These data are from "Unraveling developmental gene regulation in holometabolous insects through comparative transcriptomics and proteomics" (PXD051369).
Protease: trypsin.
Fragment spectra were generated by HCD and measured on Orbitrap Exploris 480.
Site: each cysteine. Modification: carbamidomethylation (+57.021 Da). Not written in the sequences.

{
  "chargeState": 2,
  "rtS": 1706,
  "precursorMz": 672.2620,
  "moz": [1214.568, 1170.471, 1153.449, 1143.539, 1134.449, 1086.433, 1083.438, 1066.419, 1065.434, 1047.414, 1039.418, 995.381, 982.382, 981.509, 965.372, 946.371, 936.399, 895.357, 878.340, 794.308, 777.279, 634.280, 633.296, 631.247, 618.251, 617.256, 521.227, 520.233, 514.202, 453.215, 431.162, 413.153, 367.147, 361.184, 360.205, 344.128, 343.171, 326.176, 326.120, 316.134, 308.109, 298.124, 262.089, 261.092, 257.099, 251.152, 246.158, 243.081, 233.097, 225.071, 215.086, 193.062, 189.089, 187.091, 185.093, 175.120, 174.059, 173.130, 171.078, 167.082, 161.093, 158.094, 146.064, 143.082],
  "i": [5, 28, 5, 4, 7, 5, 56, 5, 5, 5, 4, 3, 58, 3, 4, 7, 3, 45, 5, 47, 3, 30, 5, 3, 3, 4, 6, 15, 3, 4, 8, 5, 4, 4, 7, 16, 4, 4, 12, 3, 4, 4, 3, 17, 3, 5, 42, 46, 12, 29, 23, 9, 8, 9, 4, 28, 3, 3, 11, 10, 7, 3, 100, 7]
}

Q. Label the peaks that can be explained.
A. 146.064 is a1 | 158.094 is y1-NH3 | 161.093 is ST-CO internal | 171.078 is ST-H2O internal | 174.059 is b1 | 175.120 is y1 | 189.089 is ST internal | 233.097 is a2 | 243.081 is b2-H2O | 246.158 is y2 | 261.092 is b2 | 262.089 is TC internal | 343.171 is y3-NH3 | 344.128 is b3-H2O | 360.205 is y3 | 431.162 is b4-H2O | 520.233 is y4 | 617.256 is y5-NH3 | 634.280 is y5 | 777.279 is y6-NH3 | 794.308 is y6 | 895.357 is y7 | 965.372 is y8-NH3 | 982.382 is y8 | 1065.434 is y9-H2O | 1066.419 is y9-NH3 | 1083.438 is y9 | 1153.449 is y10-NH3 | 1170.471 is y10

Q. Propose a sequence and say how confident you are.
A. {"(ac)-MSTSTCNCNAR": "90%"}